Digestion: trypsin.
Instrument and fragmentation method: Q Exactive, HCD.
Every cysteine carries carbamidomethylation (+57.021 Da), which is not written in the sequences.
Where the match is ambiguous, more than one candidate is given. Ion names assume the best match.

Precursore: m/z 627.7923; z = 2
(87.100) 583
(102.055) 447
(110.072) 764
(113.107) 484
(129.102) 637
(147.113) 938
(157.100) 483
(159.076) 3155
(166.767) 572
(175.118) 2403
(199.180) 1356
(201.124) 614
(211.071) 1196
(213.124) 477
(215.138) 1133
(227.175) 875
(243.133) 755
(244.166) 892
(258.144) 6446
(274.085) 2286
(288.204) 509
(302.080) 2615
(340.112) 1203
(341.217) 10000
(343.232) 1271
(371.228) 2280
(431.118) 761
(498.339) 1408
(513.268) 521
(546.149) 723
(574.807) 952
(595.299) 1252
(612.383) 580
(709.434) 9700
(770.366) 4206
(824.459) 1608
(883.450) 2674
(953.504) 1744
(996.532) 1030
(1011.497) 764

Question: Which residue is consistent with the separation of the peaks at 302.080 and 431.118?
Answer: A difference of 129.038 is observed; it matches glutamate (E), residue mass 129.043.

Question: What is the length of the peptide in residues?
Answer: 10 residues.

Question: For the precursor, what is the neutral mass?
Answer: 1253.570 Da. Working: subtract the proton mass 1.00728 from the m/z, then multiply by 2.

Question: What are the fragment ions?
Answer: 175.118 y1 | 288.204 y2 | 498.339 y4 | 612.383 y5 | 709.434 y6 | 824.459 y7 | 953.504 y8 | 302.080 b2 | 431.118 b3 | 546.149 b4 | 274.085 a2 | 102.055 immonium E

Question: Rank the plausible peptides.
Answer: [Delta:H(2)C(2)]-DCEDPNPLIR [90%]